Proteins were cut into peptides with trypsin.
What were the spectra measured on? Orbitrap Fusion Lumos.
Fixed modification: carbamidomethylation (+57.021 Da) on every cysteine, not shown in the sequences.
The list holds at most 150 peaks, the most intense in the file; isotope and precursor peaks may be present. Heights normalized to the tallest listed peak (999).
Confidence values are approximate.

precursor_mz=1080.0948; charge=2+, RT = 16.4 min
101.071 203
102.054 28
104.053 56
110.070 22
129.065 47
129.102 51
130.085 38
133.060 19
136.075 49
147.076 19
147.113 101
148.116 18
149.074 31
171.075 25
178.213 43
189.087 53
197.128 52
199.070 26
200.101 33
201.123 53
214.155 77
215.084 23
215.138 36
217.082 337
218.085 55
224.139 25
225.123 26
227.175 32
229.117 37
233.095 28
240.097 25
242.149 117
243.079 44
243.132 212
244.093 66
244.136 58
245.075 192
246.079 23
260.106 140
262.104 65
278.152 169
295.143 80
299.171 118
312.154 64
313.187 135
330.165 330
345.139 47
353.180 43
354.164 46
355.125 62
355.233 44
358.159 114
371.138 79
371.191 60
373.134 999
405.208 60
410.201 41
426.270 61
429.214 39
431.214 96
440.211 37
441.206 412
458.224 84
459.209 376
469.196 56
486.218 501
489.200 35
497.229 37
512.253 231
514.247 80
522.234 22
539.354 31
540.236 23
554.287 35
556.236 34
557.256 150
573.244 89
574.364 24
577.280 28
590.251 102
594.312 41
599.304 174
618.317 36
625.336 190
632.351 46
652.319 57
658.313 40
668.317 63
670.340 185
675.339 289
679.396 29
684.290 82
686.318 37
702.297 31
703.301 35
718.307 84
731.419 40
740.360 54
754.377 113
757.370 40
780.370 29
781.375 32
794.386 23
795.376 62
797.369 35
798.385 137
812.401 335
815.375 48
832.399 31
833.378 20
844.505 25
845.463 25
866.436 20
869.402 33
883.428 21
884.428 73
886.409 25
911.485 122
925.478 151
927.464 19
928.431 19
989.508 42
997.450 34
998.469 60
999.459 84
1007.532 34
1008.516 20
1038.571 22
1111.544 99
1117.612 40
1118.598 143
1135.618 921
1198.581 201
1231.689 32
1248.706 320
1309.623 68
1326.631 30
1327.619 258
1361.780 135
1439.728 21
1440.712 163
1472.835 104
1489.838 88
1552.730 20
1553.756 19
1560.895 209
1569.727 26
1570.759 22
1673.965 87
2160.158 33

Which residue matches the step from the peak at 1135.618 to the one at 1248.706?
Gap of 113.088 observed, consistent with residue mass 113.084 for leucine or isoleucine (L/I).

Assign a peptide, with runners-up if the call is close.
DEQILAQLLPLLHGNVNGSK 99%

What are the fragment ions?
101.07 = Imm-Q, 102.05 = Imm-E, 110.07 = Imm-H, 129.10 = y_1-18, 130.09 = y_1-17, 147.11 = y_1, 148.12 = y_1 13C, 200.10 = int. AQ, 214.16 = int. QI-28, 217.08 = a_2, 218.09 = a_2 13C, 227.18 = int. IL, 242.15 = int. QI, 245.08 = b_2, 246.08 = b_2 13C, 313.19 = int. LAQ, 345.14 = a_3, 353.18 = int. EQI-18, 355.13 = b_3-18, 355.23 = int. QIL, 371.19 = int. EQI, 373.13 = b_3, 405.21 = y_4, 426.27 = int. QILA, 458.22 = a_4, 469.20 = b_4-17, 486.22 = b_4, 599.30 = b_5, 618.32 = y_6, 632.35 = int. PLLHGN, 652.32 = b_6-18, 658.31 = y_7-17, 670.34 = b_6, 675.34 = y_7, 781.38 = b_7-17, 794.39 = y_8-18, 795.38 = y_8-17, 798.39 = b_7, 812.40 = y_8, 911.49 = b_8, 925.48 = y_9, 1007.53 = b_9-17, 1038.57 = y_10, 1117.61 = y_11-18, 1118.60 = y_11-17, 1135.62 = y_11, 1231.69 = y_12-17, 1248.71 = y_12, 1361.78 = y_13, 1472.84 = y_14-17, 1489.84 = y_14, 1560.90 = y_15, 1673.97 = y_16
Probable second peptide in the scan: TDLEMQIESLNEELAYMK, charge 2, m/z 1079.01; its peaks: 278.15 = y_2, 330.17 = b_3, 459.21 = b_4, 512.25 = y_4, 590.25 = b_5, 625.34 = y_5, 718.31 = b_6, 754.38 = y_6